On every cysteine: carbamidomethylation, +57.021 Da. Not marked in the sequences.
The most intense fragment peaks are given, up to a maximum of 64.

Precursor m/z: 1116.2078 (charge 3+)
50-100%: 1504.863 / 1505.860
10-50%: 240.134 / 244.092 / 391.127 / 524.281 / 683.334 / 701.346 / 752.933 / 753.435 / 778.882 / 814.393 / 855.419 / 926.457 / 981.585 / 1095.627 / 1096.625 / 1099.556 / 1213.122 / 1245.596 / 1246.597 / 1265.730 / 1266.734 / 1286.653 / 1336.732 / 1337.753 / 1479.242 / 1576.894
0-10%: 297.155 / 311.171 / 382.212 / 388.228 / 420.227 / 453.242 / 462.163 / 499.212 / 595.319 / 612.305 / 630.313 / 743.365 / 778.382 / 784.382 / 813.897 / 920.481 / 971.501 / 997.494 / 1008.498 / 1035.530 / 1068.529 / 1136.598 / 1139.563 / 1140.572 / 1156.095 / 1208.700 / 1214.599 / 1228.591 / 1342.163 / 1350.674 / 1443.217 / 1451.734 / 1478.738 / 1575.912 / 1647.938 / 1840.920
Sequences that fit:
* DQM[Oxidation]AGQQFNIEQTGFAIDSIKDTATTVAAMK, highly likely
Modified residues: oxidation on M3
Chemical formula: C142H228N38O51S2
Monoisotopic mass: 3345.5857 Da
Precursor mass error: +4.7 ppm
Intensity explained: 21%
Backbone bonds with an ion: 13 of 30
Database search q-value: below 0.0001
Neutral mass: 3345.602 Da
Order not fixed by the main ion series: D1-Q2, G5-Q6, E11-T13, G14-I17, D18-I20, D22-V27, A28-K31
Peak labels:
- b3, 391.127
- y24^2, 1286.653
- y21^2, 1099.556
- y23^2, 1213.122
- y28^2 13C, 1479.242
- b2, 244.092
- y25^2, 1350.674
- y27^2, 1443.217
- y4, 420.227
- y10, 1008.498
- y14, 1451.734
- y25-17^2, 1342.163
- y11, 1136.598
- y22^2, 1156.095
- y18^2, 920.481
- b4, 462.163
- y28^2, 1478.738
Apparently also in the isolation window: SVTDGGLAPSSTTAPAAAAAAAPAAGLNPAQIALAAAR [z=3] - y4 388.228, b7 630.313, b8 701.346, y10 981.585, y11 1095.627, b14 1245.596, y13 1265.730, y16 1504.863

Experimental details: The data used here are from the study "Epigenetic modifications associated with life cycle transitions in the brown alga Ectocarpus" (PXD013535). Sample species: Ectocarpus siliculosus. Proteins were proteolysed with trypsin. Acquired on Q Exactive HF-X with HCD.